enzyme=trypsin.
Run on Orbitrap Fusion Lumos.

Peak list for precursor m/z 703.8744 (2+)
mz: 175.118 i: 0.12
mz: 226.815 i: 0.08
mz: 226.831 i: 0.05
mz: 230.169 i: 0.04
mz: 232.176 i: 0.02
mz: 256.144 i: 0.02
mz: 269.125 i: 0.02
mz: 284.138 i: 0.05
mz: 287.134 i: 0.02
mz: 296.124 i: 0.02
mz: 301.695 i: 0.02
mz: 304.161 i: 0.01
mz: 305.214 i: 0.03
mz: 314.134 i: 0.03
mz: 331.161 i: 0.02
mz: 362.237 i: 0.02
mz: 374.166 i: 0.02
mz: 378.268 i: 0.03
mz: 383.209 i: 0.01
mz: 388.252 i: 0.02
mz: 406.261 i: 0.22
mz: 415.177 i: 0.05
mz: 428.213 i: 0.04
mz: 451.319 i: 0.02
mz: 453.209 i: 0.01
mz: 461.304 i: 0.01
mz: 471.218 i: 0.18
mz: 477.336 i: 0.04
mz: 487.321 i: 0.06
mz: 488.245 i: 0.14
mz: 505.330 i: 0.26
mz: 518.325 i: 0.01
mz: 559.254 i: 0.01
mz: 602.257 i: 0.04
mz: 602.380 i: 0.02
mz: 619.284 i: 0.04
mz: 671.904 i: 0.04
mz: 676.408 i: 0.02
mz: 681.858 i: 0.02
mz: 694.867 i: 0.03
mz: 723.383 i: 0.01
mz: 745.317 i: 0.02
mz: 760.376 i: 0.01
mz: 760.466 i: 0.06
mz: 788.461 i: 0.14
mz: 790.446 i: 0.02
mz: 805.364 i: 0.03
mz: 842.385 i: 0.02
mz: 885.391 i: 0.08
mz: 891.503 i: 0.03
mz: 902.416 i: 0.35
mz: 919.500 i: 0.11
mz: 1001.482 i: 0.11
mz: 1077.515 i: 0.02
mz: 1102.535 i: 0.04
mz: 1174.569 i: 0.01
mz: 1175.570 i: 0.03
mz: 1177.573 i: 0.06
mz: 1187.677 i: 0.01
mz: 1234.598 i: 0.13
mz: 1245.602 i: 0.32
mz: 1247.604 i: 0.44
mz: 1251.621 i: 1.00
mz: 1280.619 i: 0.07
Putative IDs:
* [+304.2071]-TVPWMPSER 0.99
Modified residues: a TMTpro tag on the N-terminus
Molecular formula: C57[13C]7H100N14[15N]2O17S
Calculated monoisotopic mass: 1405.7349 Da
Precursor mass error: -0.4 ppm
Explained intensity: 47%
Peak annotations:
mz: 175.118 i: 0.12 label: y1
mz: 226.815 i: 0.08 label: ?
mz: 226.831 i: 0.05 label: ?
mz: 230.169 i: 0.04 label: ?
mz: 232.176 i: 0.02 label: ?
mz: 256.144 i: 0.02 label: internal PW-CO
mz: 269.125 i: 0.02 label: ?
mz: 284.138 i: 0.05 label: internal PW
mz: 287.134 i: 0.02 label: y2-NH3
mz: 296.124 i: 0.02 label: internal PSE-H2O
mz: 301.695 i: 0.02 label: ?
mz: 304.161 i: 0.01 label: y2
mz: 305.214 i: 0.03 label: intact tag
mz: 314.134 i: 0.03 label: internal PSE
mz: 331.161 i: 0.02 label: ?
mz: 362.237 i: 0.02 label: ?
mz: 374.166 i: 0.02 label: y3-NH3
mz: 378.268 i: 0.03 label: a1
mz: 383.209 i: 0.01 label: internal VPW
mz: 388.252 i: 0.02 label: ?
mz: 406.261 i: 0.22 label: b1
mz: 415.177 i: 0.05 label: internal PWM
mz: 428.213 i: 0.04 label: ?
mz: 451.319 i: 0.02 label: ?
mz: 453.209 i: 0.01 label: ?
mz: 461.304 i: 0.01 label: ?
mz: 471.218 i: 0.18 label: y4-NH3
mz: 477.336 i: 0.04 label: a2
mz: 487.321 i: 0.06 label: b2-H2O
mz: 488.245 i: 0.14 label: y4
mz: 505.330 i: 0.26 label: b2
mz: 518.325 i: 0.01 label: ?
mz: 559.254 i: 0.01 label: ?
mz: 602.257 i: 0.04 label: y5-NH3
mz: 602.380 i: 0.02 label: b3
mz: 619.284 i: 0.04 label: y5
mz: 671.904 i: 0.04 label: ?
mz: 676.408 i: 0.02 label: ?
mz: 681.858 i: 0.02 label: ?
mz: 694.867 i: 0.03 label: parent-H2O(2+)
mz: 723.383 i: 0.01 label: ?
mz: 745.317 i: 0.02 label: ?
mz: 760.376 i: 0.01 label: ?
mz: 760.466 i: 0.06 label: a4
mz: 788.461 i: 0.14 label: b4
mz: 790.446 i: 0.02 label: ?
mz: 805.364 i: 0.03 label: y6
mz: 842.385 i: 0.02 label: ?
mz: 885.391 i: 0.08 label: y7-NH3
mz: 891.503 i: 0.03 label: a5
mz: 902.416 i: 0.35 label: y7
mz: 919.500 i: 0.11 label: b5
mz: 1001.482 i: 0.11 label: y8
mz: 1077.515 i: 0.02 label: ?
mz: 1102.535 i: 0.04 label: ?
mz: 1174.569 i: 0.01 label: ?
mz: 1175.570 i: 0.03 label: ?
mz: 1177.573 i: 0.06 label: ?
mz: 1187.677 i: 0.01 label: ?
mz: 1234.598 i: 0.13 label: ?
mz: 1245.602 i: 0.32 label: ?
mz: 1247.604 i: 0.44 label: ?
mz: 1251.621 i: 1.00 label: ?
mz: 1280.619 i: 0.07 label: ?